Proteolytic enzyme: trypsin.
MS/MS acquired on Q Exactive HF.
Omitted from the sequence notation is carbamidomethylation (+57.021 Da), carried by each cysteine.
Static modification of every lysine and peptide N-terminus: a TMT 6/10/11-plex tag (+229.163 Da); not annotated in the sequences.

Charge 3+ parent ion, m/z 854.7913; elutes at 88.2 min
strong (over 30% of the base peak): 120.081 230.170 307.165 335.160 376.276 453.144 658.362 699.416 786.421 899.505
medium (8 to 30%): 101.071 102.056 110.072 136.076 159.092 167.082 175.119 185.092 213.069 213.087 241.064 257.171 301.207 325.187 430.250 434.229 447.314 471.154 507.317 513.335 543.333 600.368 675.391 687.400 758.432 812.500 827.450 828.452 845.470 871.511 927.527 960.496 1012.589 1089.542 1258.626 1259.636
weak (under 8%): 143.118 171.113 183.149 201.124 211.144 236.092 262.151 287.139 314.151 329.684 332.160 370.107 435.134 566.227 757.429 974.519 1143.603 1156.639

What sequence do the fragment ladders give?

The precursor has m/z 854.7913 and charge 3+, which gives a neutral mass of 2561.352 Da.

Start at 19.018 (water plus a proton) and follow the y series from the C-terminus:
y1 376.276: +357.258 = K(+229.16)
y2 513.335: +137.059 = H
y3 600.368: +87.033 = S
y4 687.400: +87.032 = S
y5 758.432: +71.032 = A
y6 845.470: +87.038 = S
y7 960.496: +115.026 = D
y8 1089.542: +129.046 = E
y10 1259.636: +170.094 = possibly A + V, or G + L/I
Between the last y ion and the whole peptide (MH+): 1302.72 = a stretch that the mass alone does not identify

The b-ion series, read from the N-terminus, with a start of 1.007 (one proton):
b1 301.207: +300.200 = A with the terminal +229.16
b2 430.250: +129.043 = E
b3 543.333: +113.083 = L/I
b4 658.362: +115.029 = D
b5 786.421: +128.059 = Q
b6 899.505: +113.084 = L/I
b7 1012.589: +113.084 = L/I
b9 1156.639: +144.050 = possibly G + S

b 1156.639 plus y 1259.636 differs from the neutral mass plus two protons by 147.09 = F

Putting the steps together: AELDQLL[gap 144.050]F[gap 170.094]EDSASSHK. This is not a full sequence. Read L as L or I.

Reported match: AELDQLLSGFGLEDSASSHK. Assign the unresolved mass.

144.050 Da is SG, whose residues add up to 144.053.
170.094 Da is GL, whose residues add up to 170.106.
Its calculated mass is 2561.338 Da, and the precursor gives 2561.352.

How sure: 99%
Peak identities:
mz,ion
101.07,Q immonium
102.06,E immonium
110.07,H immonium
120.08,F immonium
143.12,GL-28 internal
171.11,GL internal
201.12,LS internal
230.17,whole tag
257.17,y2(2+)
301.21,b1
376.28,y1
430.25,b2
513.34,y2
543.33,b3
600.37,y3
658.36,b4
687.40,y4
758.43,y5
786.42,b5
845.47,y6
871.51,a6
899.51,b6
960.50,y7
1012.59,b7
1089.54,y8
1156.64,b9
1259.64,y10